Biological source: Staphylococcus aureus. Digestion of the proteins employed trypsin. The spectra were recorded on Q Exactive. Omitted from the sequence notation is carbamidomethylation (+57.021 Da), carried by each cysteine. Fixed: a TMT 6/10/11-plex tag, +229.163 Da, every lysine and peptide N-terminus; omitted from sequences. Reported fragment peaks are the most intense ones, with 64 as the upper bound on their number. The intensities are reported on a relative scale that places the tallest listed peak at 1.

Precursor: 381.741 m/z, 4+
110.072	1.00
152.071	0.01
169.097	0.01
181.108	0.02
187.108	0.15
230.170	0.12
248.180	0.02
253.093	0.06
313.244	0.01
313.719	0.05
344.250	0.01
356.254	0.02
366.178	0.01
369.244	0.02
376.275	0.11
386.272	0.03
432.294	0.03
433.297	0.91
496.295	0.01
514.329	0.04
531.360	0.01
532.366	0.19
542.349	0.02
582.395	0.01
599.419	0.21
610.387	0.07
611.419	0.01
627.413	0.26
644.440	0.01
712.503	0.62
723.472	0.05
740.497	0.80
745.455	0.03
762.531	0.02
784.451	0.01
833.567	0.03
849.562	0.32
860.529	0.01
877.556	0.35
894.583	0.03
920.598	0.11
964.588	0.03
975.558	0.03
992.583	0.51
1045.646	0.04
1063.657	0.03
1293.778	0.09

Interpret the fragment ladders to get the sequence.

Precursor at m/z 381.741 and 4+, hence neutral mass 1522.935 Da.

The y ladder begins at 19.018 (water plus a proton) and is read from the C-terminus:
y1 376.275: +357.257 = K(+229.16)
y2 433.297: +57.022 = G
y3 532.366: +99.069 = V
y5 784.451: +252.085 = a gap that could be D + H
Subtracting the last y ion from MH+: 739.49 = a gap, left open

The b series is read from the N-terminus and starts from a proton (1.007):
b1 386.272: +385.265 = R with the terminal +229.16
b? 514.329: +128.057 = a gap that could be Q, or A + G
b? 627.413: +113.084 = L/I
b? 740.497: +113.084 = L/I
b? 877.556: +137.059 = H
b? 992.583: +115.027 = D
What is left from the last b ion to MH+ less water: 513.35 = a gap that could be K(+229.16) + R

Combined: R[gap 128.057]LLHDVGK. These steps give only the mass of each gap. L = Leu or Ile.

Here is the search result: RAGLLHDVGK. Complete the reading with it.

- AG: calculated 128.059, observed 128.057
The peptide's calculated mass is 1522.935 Da.

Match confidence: 99%
Explained peaks: {"110.07": "H immonium", "230.17": "intact tag", "253.09": "int(HD)", "366.18": "int(LHD)", "376.28": "y1", "386.27": "b1", "433.30": "y2", "514.33": "b3", "532.37": "y3", "599.42": "a4", "610.39": "b4-NH3", "627.41": "b4", "712.50": "a5", "723.47": "b5-NH3", "740.50": "b5", "784.45": "y5", "849.56": "a6", "860.53": "b6-NH3", "877.56": "b6", "964.59": "a7", "975.56": "b7-NH3", "992.58": "b7"}